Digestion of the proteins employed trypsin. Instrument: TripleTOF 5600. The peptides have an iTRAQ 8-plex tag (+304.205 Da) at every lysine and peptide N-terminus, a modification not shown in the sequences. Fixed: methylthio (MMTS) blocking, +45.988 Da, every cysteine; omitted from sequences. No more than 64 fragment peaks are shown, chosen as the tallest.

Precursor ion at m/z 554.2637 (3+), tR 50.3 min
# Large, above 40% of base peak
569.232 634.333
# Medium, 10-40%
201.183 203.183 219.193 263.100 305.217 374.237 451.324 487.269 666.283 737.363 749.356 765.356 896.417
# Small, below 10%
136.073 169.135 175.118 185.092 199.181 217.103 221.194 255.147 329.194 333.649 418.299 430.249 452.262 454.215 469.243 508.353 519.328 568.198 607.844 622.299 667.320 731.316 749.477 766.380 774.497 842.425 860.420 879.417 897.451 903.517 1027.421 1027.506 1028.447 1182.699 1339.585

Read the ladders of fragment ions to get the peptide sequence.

Neutral mass 1659.769 Da (precursor m/z 554.2637, 3+).

The y-ion series, read from the C-terminus, with a start of 19.018 (water plus a proton):
y1 175.118: +156.100 = R
y3 329.194: +154.076 = a gap that fits G + P (order open)
y4 430.249: +101.055 = T
y5 487.269: +57.020 = G
y6 634.333: +147.064 = F
y7 749.356: +115.023 = D
y8 896.417: +147.061 = F
Mass difference, last y ion to MH+: 764.36 = an unread stretch

The b-ion series, read from the N-terminus, with a start of 1.007 (one proton):
b1 454.215: +453.208 = C(+45.99) with the terminal +304.21
b2 569.232: +115.017 = D
b3 666.283: +97.051 = P
b4 765.356: +99.073 = V

What the steps support is CDPVFDFGT[gap 154.076]R; they leave the rest open.

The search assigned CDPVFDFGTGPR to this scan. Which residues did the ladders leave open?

154.076: GP, 154.074 by calculation
Whole peptide: calculated 1659.769 Da, measured 1659.769.

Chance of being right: 99%
Identified fragments: 175.118 [y1] | 255.147 [y2-NH3] | 263.100 [FD internal] | 329.194 [y3] | 430.249 [y4] | 454.215 [b1] | 469.243 [y5-H2O] | 487.269 [y5] | 569.232 [b2] | 634.333 [y6] | 666.283 [b3] | 737.363 [a4] | 749.356 [y7] | 765.356 [b4] | 896.417 [y8]